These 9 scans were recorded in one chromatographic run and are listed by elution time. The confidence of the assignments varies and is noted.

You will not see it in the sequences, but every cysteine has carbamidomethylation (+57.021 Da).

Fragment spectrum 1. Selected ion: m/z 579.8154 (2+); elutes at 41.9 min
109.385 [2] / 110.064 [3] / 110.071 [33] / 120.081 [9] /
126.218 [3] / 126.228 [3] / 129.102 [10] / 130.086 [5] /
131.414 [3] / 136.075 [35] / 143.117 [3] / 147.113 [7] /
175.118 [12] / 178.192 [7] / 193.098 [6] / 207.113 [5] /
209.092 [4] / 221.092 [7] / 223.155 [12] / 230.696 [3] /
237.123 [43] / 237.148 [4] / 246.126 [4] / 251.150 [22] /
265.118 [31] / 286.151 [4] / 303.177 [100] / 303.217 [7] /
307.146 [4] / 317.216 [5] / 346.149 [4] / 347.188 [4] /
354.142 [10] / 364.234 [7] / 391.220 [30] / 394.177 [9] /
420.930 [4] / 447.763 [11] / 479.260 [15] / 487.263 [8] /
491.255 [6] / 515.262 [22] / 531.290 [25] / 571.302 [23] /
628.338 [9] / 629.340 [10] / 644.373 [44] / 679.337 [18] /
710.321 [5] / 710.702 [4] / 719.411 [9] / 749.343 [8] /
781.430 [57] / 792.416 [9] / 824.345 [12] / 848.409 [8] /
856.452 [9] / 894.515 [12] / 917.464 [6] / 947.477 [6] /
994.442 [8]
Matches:
1. TYIHIIDQR (confidence 99%)
PTMs: none | Chemical formula: C52H83N15O15 | Matched intensity: 70% | Residues the ladder does not order: T1-Y2, I6-D7
Fragment annotation:
| m/z | ion |
|---|---|
| 110.071 | H immonium |
| 136.075 | Y immonium |
| 175.118 | y1 |
| 223.155 | IH-CO internal |
| 237.123 | a2 |
| 251.150 | IH internal |
| 265.118 | b2 |
| 286.151 | y2-NH3 |
| 303.177 | y2 |
| 364.234 | IHI internal |
| 391.220 | y6++ |
| 447.763 | y7++ |
| 479.260 | HIID internal |
| 487.263 | a4 |
| 515.262 | b4 |
| 531.290 | y4 |
| 571.302 | p-NH3++ |
| 628.338 | b5 |
| 644.373 | y5 |
| 781.430 | y6 |
| 856.452 | b7 |
| 894.515 | y7 |
Looks chimeric with: YGADKDVVVLTSSQTR/3 at m/z 580.30, with b2 221.092, y4 491.255, y6 679.337, b7 749.343, y7 792.416, b8 848.409, b9 947.477

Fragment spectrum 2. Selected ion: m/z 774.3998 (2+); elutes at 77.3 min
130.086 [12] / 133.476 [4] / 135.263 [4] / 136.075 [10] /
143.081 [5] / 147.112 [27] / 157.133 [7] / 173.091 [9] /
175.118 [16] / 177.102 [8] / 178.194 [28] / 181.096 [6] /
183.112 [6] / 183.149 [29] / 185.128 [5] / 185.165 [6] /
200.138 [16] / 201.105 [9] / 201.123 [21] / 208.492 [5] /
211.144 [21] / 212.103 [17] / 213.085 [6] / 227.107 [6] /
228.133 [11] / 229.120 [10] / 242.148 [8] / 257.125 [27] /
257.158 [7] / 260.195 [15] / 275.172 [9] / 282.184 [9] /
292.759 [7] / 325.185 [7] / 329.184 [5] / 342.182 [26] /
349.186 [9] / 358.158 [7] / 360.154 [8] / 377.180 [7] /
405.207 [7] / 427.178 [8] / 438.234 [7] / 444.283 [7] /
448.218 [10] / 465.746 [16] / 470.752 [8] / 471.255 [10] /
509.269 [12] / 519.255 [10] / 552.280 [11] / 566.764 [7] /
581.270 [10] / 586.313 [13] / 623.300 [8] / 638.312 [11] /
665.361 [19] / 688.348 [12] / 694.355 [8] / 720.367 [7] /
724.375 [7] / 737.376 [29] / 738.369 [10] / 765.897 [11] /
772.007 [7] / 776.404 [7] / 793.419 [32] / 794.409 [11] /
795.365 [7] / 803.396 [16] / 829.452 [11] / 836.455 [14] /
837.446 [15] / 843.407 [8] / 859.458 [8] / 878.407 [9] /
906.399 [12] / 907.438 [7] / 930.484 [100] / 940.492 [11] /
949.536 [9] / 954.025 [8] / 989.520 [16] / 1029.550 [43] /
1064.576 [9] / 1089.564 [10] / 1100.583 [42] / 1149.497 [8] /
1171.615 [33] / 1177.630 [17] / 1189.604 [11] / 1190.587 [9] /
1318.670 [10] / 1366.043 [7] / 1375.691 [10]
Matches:
1. ATGFAAVHQLFTER (confidence 99%)
PTMs: none | Chemical formula: C70H106N20O20 | Matched intensity: 39% | Residues the ladder does not order: A1-T2, T12-E13
Fragment annotation:
| m/z | ion |
|---|---|
| 173.091 | b2 |
| 175.118 | y1 |
| 212.103 | b3-H2O |
| 242.148 | AAV internal |
| 349.186 | a4 |
| 377.180 | b4 |
| 405.207 | y3 |
| 448.218 | b5 |
| 465.746 | y7++ |
| 519.255 | b6 |
| 552.280 | y4 |
| 586.313 | y10++ |
| 665.361 | y5 |
| 688.348 | y12++ |
| 737.376 | b8-H2O |
| 765.897 | p-NH3++ |
| 776.404 | y6-NH3 |
| 793.419 | y6 |
| 930.484 | y7 |
| 1029.550 | y8 |
| 1100.583 | y9 |
| 1171.615 | y10 |
| 1318.670 | y11 |
| 1375.691 | y12 |
Looks chimeric with: AANLNNLVVEAYQK/2 at m/z 773.91, with b2 143.081, y1 147.112, b3 257.125, y2 275.172, y3 438.234, y4 509.269, y5 638.312, y7 836.455, y8 949.536

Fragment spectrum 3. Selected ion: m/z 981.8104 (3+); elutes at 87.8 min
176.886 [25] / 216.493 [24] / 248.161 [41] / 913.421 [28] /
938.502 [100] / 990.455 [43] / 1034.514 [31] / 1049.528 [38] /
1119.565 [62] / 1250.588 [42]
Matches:
1. KLSENTDFLAPGVSSFTDSNQQESITK (confidence 60%)
Fragment annotation:
| m/z | ion |
|---|---|
| 248.161 | y2 |
| 990.455 | b19-NH3++ |
| 1034.514 | y9 |
| 1119.565 | b10 |
| 1250.588 | y11 |

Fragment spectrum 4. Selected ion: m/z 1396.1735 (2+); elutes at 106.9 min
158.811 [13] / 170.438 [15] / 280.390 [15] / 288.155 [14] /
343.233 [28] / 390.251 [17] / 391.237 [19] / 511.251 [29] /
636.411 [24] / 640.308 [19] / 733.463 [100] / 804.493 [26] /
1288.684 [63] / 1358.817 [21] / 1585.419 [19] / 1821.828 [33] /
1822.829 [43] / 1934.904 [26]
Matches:
1. QSVNVESILGNSCDPEEEAPPPVPVK (confidence 90%)
PTMs: only the fixed ones | Chemical formula: C119H191N31O44S | Matched intensity: 74% | Residues the ladder does not order: Q1-I8, G10-D14, P15-E18, P21-V23, P24-K26
Fragment annotation:
| m/z | ion |
|---|---|
| 343.233 | y3 |
| 391.237 | PPPV internal |
| 511.251 | b5-NH3 |
| 636.411 | y6 |
| 733.463 | y7 |
| 804.493 | y8 |
| 1288.684 | y12 |
| 1821.828 | y17 |
| 1822.829 | y17 iso1 |
| 1934.904 | y18 |

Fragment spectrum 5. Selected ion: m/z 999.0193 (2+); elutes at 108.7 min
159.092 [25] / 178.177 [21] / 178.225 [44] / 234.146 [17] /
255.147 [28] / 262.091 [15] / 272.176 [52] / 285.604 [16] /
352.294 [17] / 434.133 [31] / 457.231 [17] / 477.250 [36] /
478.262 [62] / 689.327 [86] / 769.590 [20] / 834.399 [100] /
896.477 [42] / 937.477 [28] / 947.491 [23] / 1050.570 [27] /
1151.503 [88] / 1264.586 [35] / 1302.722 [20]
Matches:
1. GSVHSLDAGLLLPSGDPFSK (confidence 90%)
PTMs: none | Chemical formula: C89H141N23O29 | Matched intensity: 30% | Residues the ladder does not order: G1-L10, P13-D16, P17-F18, S19-K20
Fragment annotation:
| m/z | ion |
|---|---|
| 234.146 | y2 |
| 478.262 | y4 |
| 834.399 | y8 |
| 937.477 | b10 |
| 947.491 | y9 |
| 1050.570 | b11 |

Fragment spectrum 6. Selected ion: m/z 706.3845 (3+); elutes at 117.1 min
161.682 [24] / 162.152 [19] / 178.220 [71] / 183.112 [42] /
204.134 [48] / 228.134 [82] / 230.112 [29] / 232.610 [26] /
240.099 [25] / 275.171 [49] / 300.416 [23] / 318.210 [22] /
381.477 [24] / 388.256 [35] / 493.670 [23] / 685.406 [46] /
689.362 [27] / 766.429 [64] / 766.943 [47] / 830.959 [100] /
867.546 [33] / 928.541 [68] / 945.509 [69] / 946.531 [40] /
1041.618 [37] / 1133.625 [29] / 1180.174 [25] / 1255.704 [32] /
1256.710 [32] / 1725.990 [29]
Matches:
1. INTQEYLDVLGRPMVLAGK (confidence 99%)
PTMs: none | Chemical formula: C94H157N25O28S | Matched intensity: 53% | Residues the ladder does not order: I1-N2, T3-Q4, Y6-L7, D8-V9, G11-V15, G18-K19
Fragment annotation:
| m/z | ion |
|---|---|
| 204.134 | y2 |
| 228.134 | b2 |
| 230.112 | TQ internal |
| 275.171 | y3 |
| 388.256 | y4 |
| 766.429 | y14++ |
| 830.959 | y15++ |
| 928.541 | y9 |
| 945.509 | y17++ |
| 1041.618 | y10 |
| 1255.704 | y12 |
| 1256.710 | y12 iso1 |

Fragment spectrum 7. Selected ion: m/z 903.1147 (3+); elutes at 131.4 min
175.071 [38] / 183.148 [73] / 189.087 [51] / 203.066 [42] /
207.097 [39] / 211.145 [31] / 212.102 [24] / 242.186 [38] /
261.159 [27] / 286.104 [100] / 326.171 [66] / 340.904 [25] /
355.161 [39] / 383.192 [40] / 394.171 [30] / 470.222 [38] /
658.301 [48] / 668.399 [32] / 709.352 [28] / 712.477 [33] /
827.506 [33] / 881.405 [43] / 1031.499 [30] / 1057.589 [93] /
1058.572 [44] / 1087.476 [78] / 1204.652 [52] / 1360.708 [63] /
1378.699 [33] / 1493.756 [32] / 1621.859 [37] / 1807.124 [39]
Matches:
1. FLKPLIDTEFSSIEGPGAESGPIDST (confidence 90%)
PTMs: none | Chemical formula: C121H187N27O43 | Matched intensity: 51% | Residues the ladder does not order: F1-L2, K3-I6, T8-E9, I13-E14, G15-D24, S25-T26
Fragment annotation:
| m/z | ion |
|---|---|
| 189.087 | y2-H2O |
| 207.097 | y2 |
| 212.102 | GPG internal |
| 261.159 | b2 |
| 326.171 | PID internal |
| 355.161 | PGAE internal |
| 383.192 | GPID internal |
| 658.301 | y7-H2O |
| 712.477 | b6 |
| 827.506 | b7 |
| 1057.589 | b9 |
| 1087.476 | y12 |
| 1204.652 | b10 |
| 1360.708 | b12-H2O |
| 1378.699 | b12 |

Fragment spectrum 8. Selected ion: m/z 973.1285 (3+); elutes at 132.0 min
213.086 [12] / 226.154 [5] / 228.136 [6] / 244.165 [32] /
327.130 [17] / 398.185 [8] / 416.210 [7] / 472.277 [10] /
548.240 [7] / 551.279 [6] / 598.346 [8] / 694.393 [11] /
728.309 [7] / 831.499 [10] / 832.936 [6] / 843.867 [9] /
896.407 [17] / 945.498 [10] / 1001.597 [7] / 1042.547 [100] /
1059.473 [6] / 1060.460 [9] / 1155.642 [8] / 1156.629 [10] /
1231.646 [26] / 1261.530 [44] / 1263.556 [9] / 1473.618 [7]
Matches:
1. [Gln->pyro-Glu]-QGKPQSATDYSDPDNVDDGLFIVDIPK (confidence 90%)
PTMs: cyclisation to pyroglutamate on the N-terminus | Chemical formula: C128H193N31O47 | Matched intensity: 51% | Residues the ladder does not order: Q1-D9, S11-D12, P13-D14, N15-V16, G19-L20, F21-V23, D24-I25, P26-K27
Fragment annotation:
| m/z | ion |
|---|---|
| 213.086 | DP internal |
| 226.154 | y2-H2O |
| 244.165 | y2 |
| 327.130 | PDN internal |
| 472.277 | y4 |
| 728.309 | b14-H2O++ |
| 831.499 | y7 |
| 843.867 | b16++ |
| 896.407 | b9 |
| 1001.597 | y9 |
| 1059.473 | b10 |
| 1231.646 | y11 |
| 1261.530 | b12 |
| 1473.618 | b14 |

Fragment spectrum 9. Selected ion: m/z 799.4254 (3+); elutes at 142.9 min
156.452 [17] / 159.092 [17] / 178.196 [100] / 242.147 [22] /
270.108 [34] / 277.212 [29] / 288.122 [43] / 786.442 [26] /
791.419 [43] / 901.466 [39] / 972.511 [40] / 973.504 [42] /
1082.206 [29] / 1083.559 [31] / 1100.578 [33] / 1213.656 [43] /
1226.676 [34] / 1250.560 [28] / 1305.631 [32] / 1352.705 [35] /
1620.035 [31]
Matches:
1. ASELPVSEVASILQADLQNGLNK (confidence 90%)
PTMs: none | Chemical formula: C103H174N28O37 | Matched intensity: 39% | Residues the ladder does not order: A1-E3, L4-I12, L17-K23
Fragment annotation:
| m/z | ion |
|---|---|
| 270.108 | b3-H2O |
| 288.122 | b3 |
| 786.442 | y7 |
| 901.466 | y8 |
| 972.511 | y9 |
| 1083.559 | y10-NH3 |
| 1100.578 | y10 |
| 1213.656 | y11 |

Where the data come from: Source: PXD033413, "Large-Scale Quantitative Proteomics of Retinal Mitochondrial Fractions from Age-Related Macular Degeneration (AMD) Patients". Species: Homo sapiens. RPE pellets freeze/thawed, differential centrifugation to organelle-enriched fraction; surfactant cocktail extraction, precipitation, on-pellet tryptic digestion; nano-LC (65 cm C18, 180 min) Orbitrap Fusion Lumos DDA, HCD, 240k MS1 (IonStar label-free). The sample: material: retinal pigment epithelium, organelle-enriched fraction; clinical group: early AMD (Minnesota Grading System stage 2). Proteolysis: trypsin. MS used: Orbitrap Fusion Lumos.